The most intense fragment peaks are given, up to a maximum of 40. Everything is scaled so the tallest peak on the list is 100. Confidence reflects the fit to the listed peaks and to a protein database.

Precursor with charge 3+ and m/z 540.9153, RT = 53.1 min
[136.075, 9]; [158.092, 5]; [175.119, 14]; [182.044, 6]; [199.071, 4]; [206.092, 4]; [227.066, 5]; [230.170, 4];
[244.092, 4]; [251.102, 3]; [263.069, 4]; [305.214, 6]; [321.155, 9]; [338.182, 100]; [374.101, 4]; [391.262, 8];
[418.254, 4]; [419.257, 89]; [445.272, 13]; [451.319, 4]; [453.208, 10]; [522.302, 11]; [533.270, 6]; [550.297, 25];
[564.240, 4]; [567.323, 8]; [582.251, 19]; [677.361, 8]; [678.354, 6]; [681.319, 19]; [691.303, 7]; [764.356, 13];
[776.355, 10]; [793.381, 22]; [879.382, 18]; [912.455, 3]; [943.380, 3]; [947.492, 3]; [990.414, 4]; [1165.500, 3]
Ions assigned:
136.075: immonium Y
158.092: y1-NH3+
175.119: y1+
244.092: int. QD
263.069: int. DM(ox)
305.214: tag ion
321.155: y2-NH3+
338.182: y2+
391.262: a1+
419.257: b1+
453.208: y3+
522.302: a2+
533.270: b2-NH3+
550.297: b2+
564.240: y4-H2O+
582.251: y4+
678.354: b3+
681.319: y5+
764.356: y6-CH4SO+
776.355: b4-NH3+
793.381: b4+
879.382: y7-CH4SO+
943.380: y7+
Plausible peptides:
* (tmtpro)-NMQDM(ox)VEDYR (99%)
Bonds covered: 9 of 9 | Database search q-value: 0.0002 | Source protein: Keratin, type II cytoskeletal 1 (KRT1, P04264) | Residues: 258-267 | Protein's organism: Homo sapiens | Residues the ladder does not order: none

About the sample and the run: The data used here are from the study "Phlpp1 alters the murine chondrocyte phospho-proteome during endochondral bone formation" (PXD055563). Taxonomy: Mus musculus. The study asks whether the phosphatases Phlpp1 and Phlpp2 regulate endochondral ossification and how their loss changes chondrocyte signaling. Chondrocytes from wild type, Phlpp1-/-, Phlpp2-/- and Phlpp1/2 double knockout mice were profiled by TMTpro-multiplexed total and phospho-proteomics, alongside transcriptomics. The sample: material: chondrocytes; extract: total protein (unenriched); fraction: 10. Digest: trypsin. Instrument | Orbitrap Fusion Lumos.